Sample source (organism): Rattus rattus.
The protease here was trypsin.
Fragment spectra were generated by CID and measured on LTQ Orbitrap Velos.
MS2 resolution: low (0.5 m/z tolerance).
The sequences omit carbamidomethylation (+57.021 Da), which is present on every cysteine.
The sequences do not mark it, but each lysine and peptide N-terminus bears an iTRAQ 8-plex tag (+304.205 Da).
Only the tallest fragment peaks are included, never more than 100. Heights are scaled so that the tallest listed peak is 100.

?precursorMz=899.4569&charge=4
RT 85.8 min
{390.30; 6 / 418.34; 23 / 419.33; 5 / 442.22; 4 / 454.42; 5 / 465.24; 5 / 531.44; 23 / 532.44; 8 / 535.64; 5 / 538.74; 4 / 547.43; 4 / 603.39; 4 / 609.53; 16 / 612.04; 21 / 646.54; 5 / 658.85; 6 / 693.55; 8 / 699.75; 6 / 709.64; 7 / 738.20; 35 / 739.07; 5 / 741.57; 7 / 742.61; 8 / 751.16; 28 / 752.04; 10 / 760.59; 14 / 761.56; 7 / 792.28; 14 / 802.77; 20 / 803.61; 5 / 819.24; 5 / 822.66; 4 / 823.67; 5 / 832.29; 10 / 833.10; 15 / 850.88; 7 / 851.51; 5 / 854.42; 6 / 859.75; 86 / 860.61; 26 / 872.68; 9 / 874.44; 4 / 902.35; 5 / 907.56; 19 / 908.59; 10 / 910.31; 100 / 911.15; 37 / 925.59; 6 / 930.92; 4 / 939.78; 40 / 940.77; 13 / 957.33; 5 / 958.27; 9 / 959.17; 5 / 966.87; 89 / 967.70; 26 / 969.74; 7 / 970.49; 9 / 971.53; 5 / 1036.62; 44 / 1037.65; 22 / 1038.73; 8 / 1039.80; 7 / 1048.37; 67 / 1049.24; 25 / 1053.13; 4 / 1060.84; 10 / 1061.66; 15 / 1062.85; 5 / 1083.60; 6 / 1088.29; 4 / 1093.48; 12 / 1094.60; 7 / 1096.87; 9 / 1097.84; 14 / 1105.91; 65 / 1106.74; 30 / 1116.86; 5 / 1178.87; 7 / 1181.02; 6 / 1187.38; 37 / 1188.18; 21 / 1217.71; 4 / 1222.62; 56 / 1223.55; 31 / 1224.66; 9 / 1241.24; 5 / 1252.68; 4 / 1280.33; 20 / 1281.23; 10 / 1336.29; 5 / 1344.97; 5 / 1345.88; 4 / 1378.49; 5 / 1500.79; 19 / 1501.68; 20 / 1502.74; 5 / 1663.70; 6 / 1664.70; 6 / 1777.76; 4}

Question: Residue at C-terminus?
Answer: Arginine, R.

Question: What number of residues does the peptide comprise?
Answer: The peptide has 25 residues.

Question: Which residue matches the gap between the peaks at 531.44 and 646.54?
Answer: The match is aspartate (D): gap 115.10, residue mass 115.03.

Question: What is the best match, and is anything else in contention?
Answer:
1. LIDNFEGEYDYITNEGTVFTFKTNR | 99%

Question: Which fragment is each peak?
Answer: 418.34 [b1+], 419.33 [b1+ M+1], 531.44 [b2+], 532.44 [b2+ M+1], 609.53 [y7++], 612.04 [b8++], 646.54 [b3+], 709.64 [y9++], 738.20 [y10++], 742.61 [b4-H2O+], 751.16 [b10++], 760.59 [b4+], 761.56 [b4+ M+1], 802.77 [y11++], 822.66 [y4+], 859.75 [y12++], 907.56 [b5+], 908.59 [b5+ M+1], 910.31 [y13++], 939.78 [b13++], 966.87 [y14++], 969.74 [y5+], 1036.62 [b6+], 1037.65 [b6+ M+1], 1048.37 [y15++], 1093.48 [b7+], 1094.60 [b7+ M+1], 1105.91 [y16++], 1187.38 [y17++], 1217.71 [y7+], 1222.62 [b8+], 1223.55 [b8+ M+1], 1280.33 [y19++], 1344.97 [y20++], 1500.79 [b10+], 1501.68 [b10+ M+1], 1663.70 [b11+], 1664.70 [b11+ M+1]

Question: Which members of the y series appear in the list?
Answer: y4, y5, y7, y9, y10, y11, y12, y13, y14, y15, y16, y17, y19 and y20.

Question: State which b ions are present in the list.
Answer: b1, b2, b3, b4, b5, b6, b7, b8, b10, b11 and b13.

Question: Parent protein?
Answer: Prolyl endopeptidase (Prep, O70196, Rattus norvegicus), residues 282 to 306.